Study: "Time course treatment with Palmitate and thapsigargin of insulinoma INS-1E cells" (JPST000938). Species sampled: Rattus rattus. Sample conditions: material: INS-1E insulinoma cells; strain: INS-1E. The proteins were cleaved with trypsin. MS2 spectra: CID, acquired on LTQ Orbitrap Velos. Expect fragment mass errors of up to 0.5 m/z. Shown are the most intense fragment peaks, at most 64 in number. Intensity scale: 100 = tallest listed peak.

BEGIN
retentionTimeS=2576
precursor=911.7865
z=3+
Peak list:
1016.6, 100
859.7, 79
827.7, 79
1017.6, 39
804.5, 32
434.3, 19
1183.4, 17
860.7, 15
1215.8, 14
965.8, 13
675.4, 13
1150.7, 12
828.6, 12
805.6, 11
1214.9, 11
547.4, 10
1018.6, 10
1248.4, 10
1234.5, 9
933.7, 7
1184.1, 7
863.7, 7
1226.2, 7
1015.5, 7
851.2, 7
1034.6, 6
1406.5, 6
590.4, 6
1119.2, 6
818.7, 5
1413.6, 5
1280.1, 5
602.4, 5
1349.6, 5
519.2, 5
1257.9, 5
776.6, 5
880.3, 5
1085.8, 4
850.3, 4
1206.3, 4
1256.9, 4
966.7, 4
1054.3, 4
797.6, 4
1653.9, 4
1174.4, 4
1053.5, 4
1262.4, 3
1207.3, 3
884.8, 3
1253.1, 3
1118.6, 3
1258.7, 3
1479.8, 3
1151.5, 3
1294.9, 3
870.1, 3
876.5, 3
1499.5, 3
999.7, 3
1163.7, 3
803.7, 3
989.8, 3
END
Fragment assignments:
859.7	y11++
965.8	y13++
1150.7	y16++
434.3	b1
547.4	b2
675.4	b3
804.5	b4
1016.6	b6
1034.6	b12++
805.6	b4 isotope
1017.6	b6 isotope
Interpretation: (itraq8)-EIQEPDPTYEEK(itraq8)M(ox)QTDR (confident, 99%)
Theoretical neutral mass: 2732.3424 Da
Share of listed intensity explained: 48%
Bond coverage: 6 of 16
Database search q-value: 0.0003
Neutral mass: 2732.338 Da
Stretches of unproven order: P5-D6, P7-K12, M13-R17